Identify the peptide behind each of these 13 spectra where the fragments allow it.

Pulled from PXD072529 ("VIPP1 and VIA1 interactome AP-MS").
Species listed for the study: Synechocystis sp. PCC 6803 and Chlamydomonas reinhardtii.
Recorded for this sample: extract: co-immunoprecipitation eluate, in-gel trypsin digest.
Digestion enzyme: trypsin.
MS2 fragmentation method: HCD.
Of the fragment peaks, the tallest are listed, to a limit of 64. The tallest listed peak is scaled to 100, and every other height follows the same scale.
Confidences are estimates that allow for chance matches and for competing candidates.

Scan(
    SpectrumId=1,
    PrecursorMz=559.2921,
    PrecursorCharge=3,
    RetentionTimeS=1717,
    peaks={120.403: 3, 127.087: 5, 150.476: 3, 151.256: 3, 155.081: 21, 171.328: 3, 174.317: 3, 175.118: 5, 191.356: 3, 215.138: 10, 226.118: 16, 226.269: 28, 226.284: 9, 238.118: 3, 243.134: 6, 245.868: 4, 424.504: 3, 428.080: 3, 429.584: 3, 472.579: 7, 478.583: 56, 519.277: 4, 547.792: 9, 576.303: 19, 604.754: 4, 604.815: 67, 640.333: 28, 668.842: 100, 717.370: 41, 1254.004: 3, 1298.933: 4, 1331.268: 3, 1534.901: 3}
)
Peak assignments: 175.118 -> y1 +R; 519.277 -> y12^2; 547.792 -> y13^2 +G; 576.303 -> y14^2 +G; 604.815 -> y15^2 +G; 640.333 -> y16^2 +A; 668.842 -> y17^2 +G; 717.370 -> y18^2 +P; 478.583 -> y18^3; 243.134 -> b2 +LE; 215.138 -> a2; 127.087 -> internal PG-CO; 155.081 -> internal PG; 226.118 -> internal PGA
Leading candidate: LEPGAGGGGGGGGPRPVGAR [strong]
Modified residues: none
Organism: Chlamydomonas reinhardtii

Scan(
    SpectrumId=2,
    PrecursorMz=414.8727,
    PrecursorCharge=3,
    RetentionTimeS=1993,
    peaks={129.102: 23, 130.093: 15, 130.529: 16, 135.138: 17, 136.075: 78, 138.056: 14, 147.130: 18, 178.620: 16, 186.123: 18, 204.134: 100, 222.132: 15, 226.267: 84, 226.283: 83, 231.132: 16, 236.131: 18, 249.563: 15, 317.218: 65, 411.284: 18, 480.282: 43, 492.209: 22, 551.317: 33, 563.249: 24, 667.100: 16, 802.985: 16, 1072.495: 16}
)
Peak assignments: 204.134 -> y2 +GK; 317.218 -> y3 +L; 480.282 -> y4 +Y; 551.317 -> y5 +A; 492.209 -> b4; 563.249 -> b5 +A; 129.102 -> y1-H2O; 186.123 -> y2-H2O; 136.075 -> Imm-Y
Leading candidate: M(+15.99)KDTAEAYLGK [very strong]
Modified residues: oxidation on M1

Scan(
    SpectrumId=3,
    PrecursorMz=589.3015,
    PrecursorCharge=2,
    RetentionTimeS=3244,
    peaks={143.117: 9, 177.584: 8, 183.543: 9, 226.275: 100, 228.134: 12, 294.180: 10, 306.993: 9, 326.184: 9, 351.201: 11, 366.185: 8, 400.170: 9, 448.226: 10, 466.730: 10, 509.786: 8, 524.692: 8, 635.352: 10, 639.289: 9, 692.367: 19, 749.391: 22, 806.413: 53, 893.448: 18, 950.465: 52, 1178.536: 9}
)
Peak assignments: 294.180 -> y2 +FK; 351.201 -> y3 +G; 635.352 -> y7; 692.367 -> y8 +G; 749.391 -> y9 +G; 806.413 -> y10 +G; 893.448 -> y11 +S; 950.465 -> y12 +G; 228.134 -> b3 +GGL; 466.730 -> y12-H2O^2
Leading candidate: GGLGSGGGGGGLGFK [very strong]
Modified residues: none
Organism: Chlamydomonas reinhardtii

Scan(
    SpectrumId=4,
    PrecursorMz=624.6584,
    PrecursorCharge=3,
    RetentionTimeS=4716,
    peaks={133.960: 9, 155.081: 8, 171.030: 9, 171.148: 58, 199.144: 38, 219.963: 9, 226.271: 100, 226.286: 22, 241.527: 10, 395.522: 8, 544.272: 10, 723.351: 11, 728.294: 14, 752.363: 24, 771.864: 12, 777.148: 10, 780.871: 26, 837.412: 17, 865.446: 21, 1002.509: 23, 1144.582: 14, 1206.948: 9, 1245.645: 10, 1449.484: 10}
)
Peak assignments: 752.363 -> y7; 865.446 -> y8 +L; 1002.509 -> y9 +H; 1144.582 -> y11 +AA; 1245.645 -> y12 +T; 723.351 -> y14^2 +EA; 780.871 -> y15^2 +D; 837.412 -> y16^2 +I; 199.144 -> b2 +VV; 771.864 -> y15-H2O^2; 171.148 -> a2
Leading candidate: VVIDEATAAHLAQAYGSR [strong]
Modified residues: none
Organism: Chlamydomonas reinhardtii

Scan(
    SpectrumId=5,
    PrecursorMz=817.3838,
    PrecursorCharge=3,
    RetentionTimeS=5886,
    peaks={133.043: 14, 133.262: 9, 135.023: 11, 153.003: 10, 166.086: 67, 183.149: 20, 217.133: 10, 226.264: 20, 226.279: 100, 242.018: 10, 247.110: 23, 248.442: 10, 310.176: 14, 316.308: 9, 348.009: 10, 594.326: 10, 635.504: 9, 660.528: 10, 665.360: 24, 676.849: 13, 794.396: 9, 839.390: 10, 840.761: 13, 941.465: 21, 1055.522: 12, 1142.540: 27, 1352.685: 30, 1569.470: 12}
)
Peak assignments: 310.176 -> y2 +YK; 594.326 -> y5 +GLN; 665.360 -> y6 +A; 794.396 -> y7 +E; 941.465 -> y8 +F; 1055.522 -> y9 +N; 1142.540 -> y10 +S; 1352.685 -> y12 +PL; 676.849 -> y12^2; 247.110 -> b2 +VM(+15.99); 133.043 -> Imm-C(cam)
Leading candidate: VM(+15.99)PFSTAC(+57.02)STPLSNFEAGLNYK [strong]
Modified residues: oxidation on M2 and carbamidomethylation on C8
Organism: Chlamydomonas reinhardtii

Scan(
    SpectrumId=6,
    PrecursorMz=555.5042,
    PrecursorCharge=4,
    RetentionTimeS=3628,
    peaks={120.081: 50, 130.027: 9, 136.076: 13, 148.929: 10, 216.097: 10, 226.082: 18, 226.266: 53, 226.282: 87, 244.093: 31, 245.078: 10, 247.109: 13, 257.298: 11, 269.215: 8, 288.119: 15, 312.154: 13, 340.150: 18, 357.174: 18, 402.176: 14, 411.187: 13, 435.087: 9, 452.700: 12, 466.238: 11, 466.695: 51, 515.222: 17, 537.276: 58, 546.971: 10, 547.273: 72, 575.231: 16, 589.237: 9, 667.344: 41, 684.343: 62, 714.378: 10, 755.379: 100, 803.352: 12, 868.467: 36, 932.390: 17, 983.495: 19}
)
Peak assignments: 667.344 -> y5; 575.231 -> b5; 288.119 -> b5^2; 803.352 -> b7 +ID; 402.176 -> b7^2; 932.390 -> b8 +E; 466.695 -> b8^2; 515.222 -> b9^2 +P; 357.174 -> internal NEI; 120.081 -> Imm-F; 136.076 -> Imm-Y
Leading candidate: HGHNEIDEPM(+15.99)FTQPLM(+15.99)YK [strong]
Modified residues: oxidation on M10 and oxidation on M16
Organism: Chlamydomonas reinhardtii

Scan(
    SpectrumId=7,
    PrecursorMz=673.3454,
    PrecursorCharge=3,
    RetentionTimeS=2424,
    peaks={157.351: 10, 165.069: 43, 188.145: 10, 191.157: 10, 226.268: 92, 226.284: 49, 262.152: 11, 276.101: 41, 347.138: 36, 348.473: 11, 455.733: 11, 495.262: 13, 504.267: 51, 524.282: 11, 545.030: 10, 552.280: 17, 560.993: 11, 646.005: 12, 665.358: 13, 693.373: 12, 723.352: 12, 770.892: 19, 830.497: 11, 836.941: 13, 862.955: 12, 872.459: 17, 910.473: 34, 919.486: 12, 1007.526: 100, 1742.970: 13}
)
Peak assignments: 910.473 -> y10; 1007.526 -> y11 +P; 504.267 -> y11^2; 723.352 -> y15^2; 276.101 -> b2 +M(+15.99)Q; 347.138 -> b3 +A; 495.262 -> y11-H2O^2; 770.892 -> y16-H2O^2; 862.955 -> y18-H2O^2
Leading candidate: M(+15.99)QAILEAHTPPSGSLGAGHK [strong]
Modified residues: oxidation on M1
Organism: Chlamydomonas reinhardtii

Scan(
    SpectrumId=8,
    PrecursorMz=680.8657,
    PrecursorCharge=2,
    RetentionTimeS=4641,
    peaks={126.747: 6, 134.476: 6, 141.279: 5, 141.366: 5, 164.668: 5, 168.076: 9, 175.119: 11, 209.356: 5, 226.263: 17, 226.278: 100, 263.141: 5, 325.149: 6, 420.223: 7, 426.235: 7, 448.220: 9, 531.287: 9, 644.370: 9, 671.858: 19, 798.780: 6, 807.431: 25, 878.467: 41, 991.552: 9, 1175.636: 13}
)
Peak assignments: 175.119 -> y1 +R; 531.287 -> y4 +EQV; 644.370 -> y5 +L; 807.431 -> y6 +Y; 878.467 -> y7 +A; 991.552 -> y8 +L; 1175.636 -> y10 +PS; 168.076 -> b2-H2O; 671.858 -> parent-H2O^2
Leading candidate: QGPSLAYLEQVR [very strong]
Modified residues: none
Organism: Chlamydomonas reinhardtii

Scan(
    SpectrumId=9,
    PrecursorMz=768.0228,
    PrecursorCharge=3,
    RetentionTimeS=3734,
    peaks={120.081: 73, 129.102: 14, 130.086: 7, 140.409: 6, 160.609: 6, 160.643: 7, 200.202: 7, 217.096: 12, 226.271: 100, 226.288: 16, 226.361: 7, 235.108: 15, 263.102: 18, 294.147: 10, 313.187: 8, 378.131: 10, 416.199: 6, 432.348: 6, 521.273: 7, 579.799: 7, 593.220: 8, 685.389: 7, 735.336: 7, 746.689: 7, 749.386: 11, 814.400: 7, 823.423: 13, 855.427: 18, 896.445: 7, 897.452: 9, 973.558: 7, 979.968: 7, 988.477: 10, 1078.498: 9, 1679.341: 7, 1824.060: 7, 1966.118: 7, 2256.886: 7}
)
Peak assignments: 294.147 -> y2 +M(+15.99)K; 521.273 -> y4 +NI; 749.386 -> y6 +VE; 896.445 -> y7 +F; 855.427 -> y14^2; 263.102 -> b2 +FD; 378.131 -> b3 +D; 593.220 -> b5 +TN; 1078.498 -> b18^2; 129.102 -> y1-H2O; 130.086 -> y1-NH3; 685.389 -> y6-CH4SO; 823.423 -> y14-CH4SO^2; 235.108 -> a2; 746.689 -> parent-CH4SO^3; 313.187 -> internal PSK; 120.081 -> Imm-F
Leading candidate: FDDTNPSKEKDEFVENIM(+15.99)K [strong]
Modified residues: oxidation on M18
Organism: Chlamydomonas reinhardtii

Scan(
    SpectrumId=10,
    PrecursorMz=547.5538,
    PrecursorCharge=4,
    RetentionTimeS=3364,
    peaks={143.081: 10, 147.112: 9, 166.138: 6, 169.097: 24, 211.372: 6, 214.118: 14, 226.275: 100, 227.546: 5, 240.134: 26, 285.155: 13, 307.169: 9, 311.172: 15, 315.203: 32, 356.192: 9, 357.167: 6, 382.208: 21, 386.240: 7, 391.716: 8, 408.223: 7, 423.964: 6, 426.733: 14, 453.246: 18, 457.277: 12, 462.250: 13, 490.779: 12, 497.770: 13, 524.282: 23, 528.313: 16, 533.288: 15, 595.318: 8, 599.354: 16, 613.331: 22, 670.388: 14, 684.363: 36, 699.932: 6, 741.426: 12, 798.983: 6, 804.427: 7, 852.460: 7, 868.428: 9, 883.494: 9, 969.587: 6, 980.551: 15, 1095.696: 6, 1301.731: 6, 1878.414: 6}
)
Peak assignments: 147.112 -> y1 +K; 315.203 -> y3 +PA; 386.240 -> y4 +A; 457.277 -> y5 +A; 528.313 -> y6 +A; 599.354 -> y7 +A; 670.388 -> y8 +A; 741.426 -> y9 +A; 883.494 -> y11 +AA; 980.551 -> y12 +P; 490.779 -> y12^2; 613.331 -> b7; 307.169 -> b7^2; 684.363 -> b8 +A; 852.460 -> b10 +PA; 426.733 -> b10^2; 462.250 -> b11^2 +A; 497.770 -> b12^2 +A; 533.288 -> b13^2 +A; 240.134 -> b2-H2O; 311.172 -> b3-H2O; 382.208 -> b4-H2O; 453.246 -> b5-H2O; 524.282 -> b6-H2O; 595.318 -> b7-H2O; 143.081 -> internal AA; 169.097 -> internal AP; 214.118 -> internal AAA; 285.155 -> internal AAAA
Leading candidate: KEAAAAAAPAAAAAAPAAAAAAAAPAK [moderate] or EKAAAAAAPAAAAAAPAAAAAAAAPAK [very weak]

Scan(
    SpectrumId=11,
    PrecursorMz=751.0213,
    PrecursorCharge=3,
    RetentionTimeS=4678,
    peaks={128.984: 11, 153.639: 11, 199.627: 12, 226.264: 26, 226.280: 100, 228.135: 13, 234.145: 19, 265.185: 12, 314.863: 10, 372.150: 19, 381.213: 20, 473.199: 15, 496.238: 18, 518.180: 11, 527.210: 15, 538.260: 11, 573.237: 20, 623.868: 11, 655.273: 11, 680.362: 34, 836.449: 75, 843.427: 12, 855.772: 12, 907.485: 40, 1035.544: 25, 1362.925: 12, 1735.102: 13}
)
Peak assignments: 234.145 -> y2 +SK; 381.213 -> y3 +F; 496.238 -> y4 +D; 680.362 -> y6 +AI; 836.449 -> y8 +GV; 907.485 -> y9 +A; 1035.544 -> y11 +GA; 372.150 -> b5-H2O; 473.199 -> b6-H2O; 228.135 -> internal AGV; 527.210 -> internal PDAAGD
Leading candidate: AGSSSTPDAAGDAGAGAAGVAIDFSK [strong]
Modified residues: none
Organism: Chlamydomonas reinhardtii

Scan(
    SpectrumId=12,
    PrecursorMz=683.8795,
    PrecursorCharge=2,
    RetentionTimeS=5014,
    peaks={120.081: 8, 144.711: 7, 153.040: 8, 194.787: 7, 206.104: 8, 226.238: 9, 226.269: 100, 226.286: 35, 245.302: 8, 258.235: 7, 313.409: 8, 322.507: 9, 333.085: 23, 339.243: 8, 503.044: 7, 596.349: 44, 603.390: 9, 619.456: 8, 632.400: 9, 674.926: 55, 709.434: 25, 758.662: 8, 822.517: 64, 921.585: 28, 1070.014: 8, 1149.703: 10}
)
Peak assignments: 596.349 -> y6; 709.434 -> y7 +I; 822.517 -> y8 +I; 921.585 -> y9 +V; 1149.703 -> y11 +DL; 333.085 -> b3 +GC(+57.02)D
Leading candidate: GC(+57.02)DLVIIPAGVPR [very strong]
Modified residues: carbamidomethylation on C2

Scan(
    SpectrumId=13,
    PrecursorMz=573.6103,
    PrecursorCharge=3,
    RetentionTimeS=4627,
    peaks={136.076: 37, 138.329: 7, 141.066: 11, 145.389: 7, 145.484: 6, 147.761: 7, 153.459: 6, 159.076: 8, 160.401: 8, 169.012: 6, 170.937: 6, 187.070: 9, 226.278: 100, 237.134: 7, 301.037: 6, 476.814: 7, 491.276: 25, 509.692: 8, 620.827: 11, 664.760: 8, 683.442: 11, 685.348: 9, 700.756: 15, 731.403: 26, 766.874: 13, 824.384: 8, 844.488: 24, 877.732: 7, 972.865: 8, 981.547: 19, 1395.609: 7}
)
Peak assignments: 731.403 -> y7; 844.488 -> y8 +L; 981.547 -> y9 +H; 491.276 -> y9^2; 620.827 -> y11^2 +C(+57.02)V; 685.348 -> y12^2 +E; 766.874 -> y13^2 +Y; 824.384 -> y14^2 +D; 187.070 -> b2 +AD; 159.076 -> a2; 237.134 -> internal VH; 136.076 -> Imm-Y
Leading candidate: ADYEC(+57.02)VHLSAGDLLR [very strong]
Modified residues: carbamidomethylation on C5